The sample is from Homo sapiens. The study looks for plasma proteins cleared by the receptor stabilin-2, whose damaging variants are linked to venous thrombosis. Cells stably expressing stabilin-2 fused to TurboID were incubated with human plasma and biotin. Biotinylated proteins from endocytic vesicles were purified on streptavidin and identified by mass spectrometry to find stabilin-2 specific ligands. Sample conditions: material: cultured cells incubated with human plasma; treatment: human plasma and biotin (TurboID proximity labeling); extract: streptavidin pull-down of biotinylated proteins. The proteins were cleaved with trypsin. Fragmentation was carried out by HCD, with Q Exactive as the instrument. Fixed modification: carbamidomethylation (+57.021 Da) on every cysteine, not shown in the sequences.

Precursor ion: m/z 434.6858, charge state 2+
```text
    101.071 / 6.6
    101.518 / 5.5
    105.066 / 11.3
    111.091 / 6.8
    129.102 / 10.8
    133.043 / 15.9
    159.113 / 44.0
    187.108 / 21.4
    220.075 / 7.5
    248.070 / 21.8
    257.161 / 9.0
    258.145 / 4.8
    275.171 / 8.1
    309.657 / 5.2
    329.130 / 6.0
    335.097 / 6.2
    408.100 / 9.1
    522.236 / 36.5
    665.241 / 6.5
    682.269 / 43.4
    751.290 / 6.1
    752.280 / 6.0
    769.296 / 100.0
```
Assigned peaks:
m/z 769.296: y6
m/z 159.113: a2
m/z 682.269: y5
m/z 522.236: y4
m/z 248.070: internal SC
m/z 187.108: b2
m/z 133.043: immonium C(cam)
m/z 129.102: y1-H2O
m/z 408.100: internal CSC
m/z 257.161: y2-H2O
m/z 275.171: y2
m/z 220.075: internal SC-CO
m/z 101.071: immonium Q
m/z 665.241: y5-NH3
m/z 751.290: y6-H2O
m/z 752.280: y6-NH3
m/z 329.130: b3-H2O
m/z 258.145: y2-NH3
Plausible peptides:
#1 VSCSCQK (99%)
Share of listed intensity explained: 91% | Backbone bonds with an ion: 4 of 6 | Source protein: Stabilin-2 (STAB2, Q8WWQ8) | Neutral mass: 867.357 Da | Order taken from the database: S4-C5, Q6-K7